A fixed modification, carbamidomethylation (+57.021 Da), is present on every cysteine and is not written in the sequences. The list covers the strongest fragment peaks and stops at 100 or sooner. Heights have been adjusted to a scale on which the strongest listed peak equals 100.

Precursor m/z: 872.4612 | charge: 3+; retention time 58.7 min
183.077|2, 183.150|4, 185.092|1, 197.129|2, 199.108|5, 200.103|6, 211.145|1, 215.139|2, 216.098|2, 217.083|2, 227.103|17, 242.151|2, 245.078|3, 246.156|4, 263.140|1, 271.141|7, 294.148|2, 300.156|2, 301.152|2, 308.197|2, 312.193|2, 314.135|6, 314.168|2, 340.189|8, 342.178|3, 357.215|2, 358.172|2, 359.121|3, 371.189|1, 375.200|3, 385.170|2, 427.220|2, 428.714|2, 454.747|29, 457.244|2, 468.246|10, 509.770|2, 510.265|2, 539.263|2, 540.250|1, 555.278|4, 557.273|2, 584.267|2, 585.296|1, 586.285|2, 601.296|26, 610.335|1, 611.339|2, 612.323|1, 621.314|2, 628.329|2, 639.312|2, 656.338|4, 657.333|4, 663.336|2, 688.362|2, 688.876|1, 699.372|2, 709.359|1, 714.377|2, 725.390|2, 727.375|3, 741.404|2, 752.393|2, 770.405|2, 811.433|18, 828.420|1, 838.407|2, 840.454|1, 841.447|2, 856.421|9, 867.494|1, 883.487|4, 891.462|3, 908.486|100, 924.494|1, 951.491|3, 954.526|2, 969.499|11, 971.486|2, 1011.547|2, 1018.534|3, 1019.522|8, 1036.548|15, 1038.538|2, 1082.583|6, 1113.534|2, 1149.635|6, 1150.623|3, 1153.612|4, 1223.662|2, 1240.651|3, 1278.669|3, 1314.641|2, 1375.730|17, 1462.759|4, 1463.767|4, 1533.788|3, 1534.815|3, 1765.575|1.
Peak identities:
- y2, 246.156
- y3, 375.200
- y5, 601.296
- y5²⁺, 301.152
- y6, 714.377
- y7, 811.433
- y8, 908.486
- y8²⁺, 454.747
- y9, 1036.548
- y10, 1149.635
- y11, 1278.669
- y12, 1375.730
- y12²⁺, 688.362
- y13, 1462.759
- y14, 1533.788
- b2, 200.103
- b3, 271.141
- b4, 342.178
- b6, 557.273
- b7, 656.338
- b8, 727.375
- b9, 856.421
- b10, 969.499
- b11, 1082.583
- b12, 1153.612
- b13, 1240.651
- y3-NH3, 358.172
- y5-NH3, 584.267
- y8-NH3, 891.462
- y9-H2O, 1018.534
- y9-NH3, 1019.522
- y9-H2O²⁺, 509.770
- y9-NH3²⁺, 510.265
- b2-NH3, 183.077
- b6-H2O, 539.263
- b6-NH3, 540.250
- b7-NH3, 639.312
- b8-H2O, 709.359
- b9-H2O, 838.407
- b10-H2O, 951.491
- a9, 828.420
- int(PI-CO), 183.150
- int(SP), 185.092
- int(PE-CO), 199.108
- int(PI), 211.145
- int(SQ), 216.098
- int(PE), 227.103
- int(IQ), 242.151
- int(VAE), 300.156
- int(PPI), 308.197
- int(SPE), 314.135
- int(PEI), 340.189
- int(ASPE), 385.170
- int(SPEI), 427.220
- int(PEIQ), 468.246
- int(PPIPEE), 663.336
- y13+i, 1463.767
Suggested sequence: AQAASQVAELLASPEIQPPIPEEAR (99%)
Molecular formula: C114H187N31O39; Precursor error: +0.6 ppm; Matched intensity: 82%; Cleavages seen: 20 of 24

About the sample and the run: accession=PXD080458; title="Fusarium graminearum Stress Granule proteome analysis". The sample was obtained from Fusarium graminearum. Proteolytic enzyme: trypsin. Measurements were performed with Q Exactive as the instrument.